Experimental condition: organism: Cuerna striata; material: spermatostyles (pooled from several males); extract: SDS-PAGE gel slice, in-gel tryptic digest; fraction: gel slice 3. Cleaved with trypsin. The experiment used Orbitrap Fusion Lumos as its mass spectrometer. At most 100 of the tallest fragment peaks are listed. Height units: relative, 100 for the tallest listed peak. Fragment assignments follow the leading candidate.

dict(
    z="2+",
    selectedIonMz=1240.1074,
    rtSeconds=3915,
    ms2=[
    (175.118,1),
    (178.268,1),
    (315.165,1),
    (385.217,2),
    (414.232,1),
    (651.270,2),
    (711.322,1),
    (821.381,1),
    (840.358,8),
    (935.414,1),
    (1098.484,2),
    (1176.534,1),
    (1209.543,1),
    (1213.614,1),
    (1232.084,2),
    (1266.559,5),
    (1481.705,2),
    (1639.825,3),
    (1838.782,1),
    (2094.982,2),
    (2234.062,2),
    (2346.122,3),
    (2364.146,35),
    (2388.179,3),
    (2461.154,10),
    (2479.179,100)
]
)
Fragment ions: 175.118 is y1, 385.217 is b3, 414.232 is internal SKPT, 711.322 is y6, 840.358 is y7, 1213.614 is b11, 1266.559 is y11, 1481.705 is y13, 1639.825 is b15, 2094.982 is y19, 2234.062 is b20, 2346.122 is y21-H2O, 2364.146 is y21, 2479.179 is precursor
Likeliest peptide: DIRPGISC[Carbamidomethyl]VSKPTLDEC[Carbamidomethyl]YAAAR, high, 90%
Mods: carbamidomethylation on C8 and carbamidomethylation on C17
Molecular formula: C104H171N31O35S2
Calculated monoisotopic mass: 2478.1995 Da
Error: +0.3 ppm
Share of listed intensity explained: 86%
Backbone bonds with an ion: 8 of 21
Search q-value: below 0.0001
Protein match: Transferrin-like domain-containing protein (g.39931, A0A1B6EM23)